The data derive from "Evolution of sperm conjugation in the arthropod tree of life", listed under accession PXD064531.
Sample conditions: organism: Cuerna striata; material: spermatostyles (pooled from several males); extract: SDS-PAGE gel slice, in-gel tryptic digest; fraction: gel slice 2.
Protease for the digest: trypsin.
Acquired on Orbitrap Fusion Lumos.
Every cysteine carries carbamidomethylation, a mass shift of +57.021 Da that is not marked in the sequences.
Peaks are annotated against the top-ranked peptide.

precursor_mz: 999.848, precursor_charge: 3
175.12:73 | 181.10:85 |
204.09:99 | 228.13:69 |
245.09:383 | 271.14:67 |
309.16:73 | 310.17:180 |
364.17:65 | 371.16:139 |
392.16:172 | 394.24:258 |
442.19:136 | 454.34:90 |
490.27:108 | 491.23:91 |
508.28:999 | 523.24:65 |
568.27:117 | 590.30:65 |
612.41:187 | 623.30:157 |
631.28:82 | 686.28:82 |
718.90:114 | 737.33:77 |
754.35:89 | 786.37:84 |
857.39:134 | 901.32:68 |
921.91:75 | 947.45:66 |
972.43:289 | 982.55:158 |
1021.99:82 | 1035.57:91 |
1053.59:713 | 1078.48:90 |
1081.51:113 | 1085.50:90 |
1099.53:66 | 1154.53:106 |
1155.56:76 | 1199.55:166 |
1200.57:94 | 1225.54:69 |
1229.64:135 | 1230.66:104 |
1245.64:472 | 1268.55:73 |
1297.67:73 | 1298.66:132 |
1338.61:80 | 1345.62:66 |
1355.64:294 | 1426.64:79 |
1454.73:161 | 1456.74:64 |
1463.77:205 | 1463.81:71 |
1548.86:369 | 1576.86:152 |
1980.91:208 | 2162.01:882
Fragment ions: 310.17 -> y2; 508.28 -> y4; 623.30 -> y5; 786.37 -> y6; 857.39 -> y7; 972.43 -> y8; 1085.50 -> y9; 1199.55 -> y10; 1355.64 -> y12; 1454.73 -> y13; 454.34 -> b4; 612.41 -> b6; 982.55 -> b10; 1053.59 -> b11; 1297.67 -> b13; 1245.64 -> b24²⁺; 490.27 -> y4-H2O; 1338.61 -> y12-NH3; 1035.57 -> b11-H2O; 228.13 -> internal NL; 245.09 -> internal PM(+15.99); 271.14 -> internal GVN; 371.16 -> internal PSAD; 392.16 -> internal PM(+15.99)F; 442.19 -> internal PSADA; 491.23 -> internal PM(+15.99)FV; 590.30 -> internal PM(+15.99)FVV
Peptide: KVIISAPSADAPM(+15.99)FVVGVNLDAYDPTYK
Assignment confidence: high, 99%
Formula: C137H213N31O42S; Calculated monoisotopic mass: 2996.5205 Da; Explained intensity: 54%; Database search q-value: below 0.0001; Order not shown by the fragments: K1-I4, S5-A6, P7-D10, P12-M13, F14-V15, G17-V18, P25-T26, Y27-K28